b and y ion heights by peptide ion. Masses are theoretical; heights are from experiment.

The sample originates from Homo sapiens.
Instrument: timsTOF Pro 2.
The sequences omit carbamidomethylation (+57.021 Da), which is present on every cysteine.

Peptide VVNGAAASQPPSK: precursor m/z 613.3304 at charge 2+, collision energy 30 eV
<pre>
[370.2085, 837] "b(4)"
[428.2504, 408] "y(4)"
[441.2456, 753] "b(5)"
[556.3090, 591] "y(5)"
[583.3198, 401] "b(7)"
[643.3409, 725] "y(6)"
[714.3781, 380] "y(7)"
[785.4152, 633] "y(8)"
[798.4105, 422] "b(9)"
[856.4523, 317] "y(9)"
[913.4738, 429] "y(10)"
[992.5160, 310] "b(11)"
[1027.5167, 999] "y(11)"
[1126.5851, 408] "y(12)"
</pre>

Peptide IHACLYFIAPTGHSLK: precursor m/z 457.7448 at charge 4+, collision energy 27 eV
<pre>
[322.1874, 693] "b(3)"
[370.2085, 999] "y(7)²⁺"
[482.2180, 403] "b(4)"
[541.3093, 556] "y(5)"
[595.3021, 346] "b(5)"
[642.3569, 532] "y(6)"
[739.4097, 604] "y(7)"
[758.3654, 628] "b(6)"
[810.4468, 846] "y(8)"
[1070.5994, 72] "y(10)"
</pre>

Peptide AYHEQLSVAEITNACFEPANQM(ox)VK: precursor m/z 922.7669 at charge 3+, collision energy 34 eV
<pre>
[501.2092, 120] "b(4)"
[521.2752, 622] "y(4)"
[540.2631, 452] "y(9)²⁺"
[564.7697, 537] "b(10)²⁺"
[620.2784, 417] "y(10)²⁺"
[621.3117, 768] "b(11)²⁺"
[655.7970, 472] "y(11)²⁺"
[712.8185, 788] "y(12)²⁺"
[728.8570, 622] "b(13)²⁺"
[742.3519, 598] "b(6)"
[763.3423, 733] "y(13)²⁺"
[764.3755, 371] "b(14)²⁺"
[803.4080, 999] "y(7)"
[844.3909, 171] "b(15)²⁺"
[919.9242, 517] "y(16)²⁺"
[928.4523, 45] "b(8)"
[932.4506, 708] "y(8)"
[969.4584, 442] "y(17)²⁺"
[982.4464, 371] "b(17)²⁺"
[999.4894, 432] "b(9)"
[1030.9728, 477] "b(18)²⁺"
[1066.4913, 276] "b(19)²⁺"
[1079.5190, 226] "y(9)"
[1123.5128, 256] "b(20)²⁺"
[1128.5320, 276] "b(10)"
[1239.5497, 166] "y(10)"
[1241.6161, 301] "b(11)"
[1310.5868, 336] "y(11)"
[1310.5940, 286] "b(23)²⁺"
[1342.6638, 261] "b(12)"
[1424.6296, 236] "y(12)"
[1456.7067, 181] "b(13)"
</pre>

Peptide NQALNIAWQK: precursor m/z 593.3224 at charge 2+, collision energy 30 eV
<pre>
[243.1088, 999] "b(2)"
[427.2299, 295] "b(4)"
[461.2507, 379] "y(3)"
[532.2878, 371] "y(4)"
[759.4148, 659] "y(6)"
[872.4988, 469] "y(7)"
[943.5359, 363] "y(8)"
</pre>

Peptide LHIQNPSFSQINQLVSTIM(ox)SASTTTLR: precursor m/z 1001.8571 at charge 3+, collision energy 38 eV
<pre>
[490.2984, 443] "y(4)"
[492.2929, 76] "b(4)"
[591.3461, 538] "y(5)"
[606.3358, 367] "b(5)"
[642.8268, 480] "y(12)²⁺"
[678.3781, 600] "y(6)"
[690.3569, 923] "b(12)²⁺"
[692.3610, 999] "y(13)²⁺"
[748.9031, 784] "y(14)²⁺"
[749.4152, 443] "y(7)"
[754.3862, 619] "b(13)²⁺"
[810.9283, 639] "b(14)²⁺"
[836.4472, 582] "y(8)"
[860.4625, 752] "b(15)²⁺"
[903.9785, 746] "b(16)²⁺"
[937.4890, 474] "b(8)"
[954.5023, 715] "b(17)²⁺"
[983.4826, 367] "y(9)"
[1011.0444, 828] "b(18)²⁺"
[1197.6144, 82] "y(11)"
[1199.6178, 866] "y(22)²⁺"
[1207.1127, 576] "b(22)²⁺"
[1265.6637, 329] "b(11)"
[1284.6464, 247] "y(12)"
[1379.7067, 234] "b(12)"
[1383.7148, 335] "y(13)"
</pre>

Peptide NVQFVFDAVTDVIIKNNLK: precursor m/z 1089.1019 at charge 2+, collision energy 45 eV
<pre>
[488.2827, 400] "y(4)"
[489.2456, 523] "b(4)"
[616.3777, 344] "y(5)"
[850.4094, 372] "b(7)"
[1056.6411, 999] "y(9)"
[1157.6888, 400] "y(10)"
[1256.7572, 482] "y(11)"
[1327.7944, 303] "y(12)"
</pre>

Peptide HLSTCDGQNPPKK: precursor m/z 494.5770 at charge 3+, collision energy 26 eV
<pre>
[372.2605, 491] "y(3)"
[386.1581, 956] "b(7)²⁺"
[439.2299, 326] "b(4)"
[469.3133, 999] "y(4)"
[572.7744, 636] "y(10)²⁺"
[583.3562, 636] "y(5)"
[599.2606, 529] "b(5)"
[711.4148, 460] "y(6)"
[714.2875, 732] "b(6)"
[768.4363, 289] "y(7)"
[771.3090, 529] "b(7)"
[883.4632, 267] "y(8)"
[899.3676, 294] "b(8)"
[1043.4939, 176] "y(9)"
</pre>

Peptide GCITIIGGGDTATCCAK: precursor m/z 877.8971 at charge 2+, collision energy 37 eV
<pre>
[378.1806, 363] "y(3)"
[432.1911, 649] "b(4)"
[545.2752, 789] "b(5)"
[639.2589, 815] "y(5)"
[658.3593, 592] "b(6)"
[715.3807, 999] "b(7)"
[772.4022, 121] "b(8)"
[811.3437, 267] "y(7)"
[983.3921, 312] "y(9)"
[1040.4136, 585] "y(10)"
[1045.4983, 598] "b(11)"
[1097.4351, 891] "y(11)"
[1116.5354, 604] "b(12)"
[1210.5190, 738] "y(12)"
[1323.6031, 274] "y(13)"
[1424.6509, 293] "y(14)"
</pre>

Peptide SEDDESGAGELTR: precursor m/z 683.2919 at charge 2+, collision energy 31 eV
<pre>
[389.2507, 621] "y(3)"
[447.1358, 819] "b(4)"
[518.2933, 453] "y(4)"
[575.3148, 494] "y(5)"
[576.1784, 465] "b(5)"
[646.3519, 296] "y(6)"
[663.2104, 505] "b(6)"
[703.3734, 790] "y(7)"
[790.4053, 825] "y(8)"
[791.2690, 749] "b(8)"
[919.4479, 314] "y(9)"
[977.3331, 401] "b(10)"
[1034.4749, 354] "y(10)"
[1149.5018, 999] "y(11)"
</pre>

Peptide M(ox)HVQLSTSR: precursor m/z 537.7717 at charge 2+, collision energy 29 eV
<pre>
[384.1700, 761] "b(3)"
[450.2307, 999] "y(4)"
[512.2286, 777] "b(4)"
[563.3148, 507] "y(5)"
[625.3126, 721] "b(5)"
[691.3734, 706] "y(6)"
[712.3447, 452] "b(6)"
[790.4418, 71] "y(7)"
</pre>

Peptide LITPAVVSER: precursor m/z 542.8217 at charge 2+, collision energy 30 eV
<pre>
[227.1754, 579] "b(2)"
[328.2231, 429] "b(3)"
[490.2620, 484] "y(4)"
[589.3304, 333] "y(5)"
[660.3675, 493] "y(6)"
[757.4203, 817] "y(7)"
[858.4680, 999] "y(8)"
</pre>

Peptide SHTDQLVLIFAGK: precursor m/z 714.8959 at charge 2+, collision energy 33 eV
<pre>
[225.0982, 594] "b(2)"
[422.2398, 999] "y(4)"
[535.3239, 629] "y(5)"
[648.4079, 770] "y(6)"
[682.3155, 405] "b(6)"
[747.4763, 323] "y(7)"
[781.3839, 670] "b(7)"
[860.5604, 382] "y(8)"
[894.4680, 635] "b(8)"
[988.6190, 382] "y(9)"
[1007.5520, 335] "b(9)"
[1103.6459, 311] "y(10)"
[1204.6936, 235] "y(11)"
</pre>

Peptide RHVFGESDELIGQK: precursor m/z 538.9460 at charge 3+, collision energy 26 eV
<pre>
[332.1928, 532] "y(3)"
[363.6877, 680] "b(6)²⁺"
[393.2357, 999] "b(3)"
[407.2037, 639] "b(7)²⁺"
[445.2349, 591] "y(8)²⁺"
[445.2769, 620] "y(4)"
[464.7172, 751] "b(8)²⁺"
[509.7562, 514] "y(9)²⁺"
[529.2385, 567] "b(9)²⁺"
[540.3041, 620] "b(4)"
[558.3610, 355] "y(5)"
[585.7805, 768] "b(10)²⁺"
[597.3256, 556] "b(5)"
[642.3226, 597] "b(11)²⁺"
[687.4036, 804] "y(6)"
[726.3682, 343] "b(6)"
[802.4305, 136] "y(7)"
[889.4625, 337] "y(8)"
[928.4272, 461] "b(8)"
[1018.5051, 189] "y(9)"
[1075.5266, 402] "y(10)"
[1222.5950, 296] "y(11)"
</pre>